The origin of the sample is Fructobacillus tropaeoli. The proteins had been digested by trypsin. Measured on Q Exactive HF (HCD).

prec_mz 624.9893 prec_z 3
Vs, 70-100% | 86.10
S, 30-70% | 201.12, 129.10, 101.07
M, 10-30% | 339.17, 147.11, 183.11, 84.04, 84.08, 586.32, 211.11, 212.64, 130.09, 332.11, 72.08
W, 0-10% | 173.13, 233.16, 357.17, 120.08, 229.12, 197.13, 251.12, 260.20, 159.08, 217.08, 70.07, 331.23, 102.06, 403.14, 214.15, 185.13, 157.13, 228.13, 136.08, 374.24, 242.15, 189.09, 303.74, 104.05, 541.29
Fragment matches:
  147.11 y1
  260.20 y2
  331.23 y3
  201.12 b2
  129.10 y1-H2O
  130.09 y1-NH3
  183.11 b2-H2O
  173.13 a2
  157.13 int. AL-CO
  185.13 int. AL
  229.12 int. LD
  70.07 Imm-P
  84.04 Imm-Q-NH3
  84.08 Imm-K-NH3
  86.10 Imm-L/I
  101.07 Imm-Q
Possible peptides: {"LSDDDKKPTQDALDALK": "90%"}
Monoisotopic mass: 1871.9476 Da | Explained intensity: 65% | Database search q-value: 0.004 | From protein: Chaperone protein DnaK (dnaK, A0ABN9YJH5) | Location: 528-544 | Taxon: Fructobacillus tropaeoli | Neutral mass: 1871.946 Da